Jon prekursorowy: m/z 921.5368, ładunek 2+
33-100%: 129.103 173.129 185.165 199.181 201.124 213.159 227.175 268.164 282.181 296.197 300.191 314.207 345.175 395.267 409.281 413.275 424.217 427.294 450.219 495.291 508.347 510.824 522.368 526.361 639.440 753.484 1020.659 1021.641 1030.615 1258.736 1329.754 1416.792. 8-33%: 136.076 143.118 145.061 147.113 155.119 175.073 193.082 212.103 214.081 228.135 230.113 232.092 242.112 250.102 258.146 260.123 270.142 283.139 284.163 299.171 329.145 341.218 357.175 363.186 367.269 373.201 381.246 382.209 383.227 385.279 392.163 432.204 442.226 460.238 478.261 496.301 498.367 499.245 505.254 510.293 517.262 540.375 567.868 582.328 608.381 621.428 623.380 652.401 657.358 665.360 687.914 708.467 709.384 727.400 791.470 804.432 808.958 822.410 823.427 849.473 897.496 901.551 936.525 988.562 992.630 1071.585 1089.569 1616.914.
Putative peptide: LVSLLLNPAVLSTASLGSS
Assignment confidence: 99%
PTMs: none
Elemental formula: C82H144N20O27
Calculated mass: 1841.0510 Da
Matched intensity: 45%
From protein: DNA-dependent protein kinase catalytic subunit (PRKDC, P78527)
Order not shown by the fragments: L1-V2, P8-V10, L11-A14
Annotated peaks: 175.073 -> y2-H2O, 185.165 -> a2, 193.082 -> y2, 213.159 -> b2, 232.092 -> y3-H2O, 242.112 -> STA-H2O internal, 250.102 -> y3, 258.146 -> SLG internal, 260.123 -> STA internal, 268.164 -> PAV internal, 282.181 -> b3-H2O, 283.139 -> NPA internal, 296.197 -> SLL-H2O internal, 300.191 -> b3, 314.207 -> SLL internal, 341.218 -> LLN internal, 345.175 -> y4-H2O, 363.186 -> y4, 381.246 -> PAVL internal, 382.209 -> NPAV internal, 385.279 -> a4, 395.267 -> b4-H2O, 413.275 -> b4, 427.294 -> SLLL internal, 432.204 -> y5-H2O, 450.219 -> y5, 498.367 -> a5, 508.347 -> b5-H2O, 526.361 -> b5, 621.428 -> b6-H2O, 639.440 -> b6, 753.484 -> b7, 822.410 -> y9, 1089.569 -> y12

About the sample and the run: The specimen is from Homo sapiens. Fragmentation technique: HCD.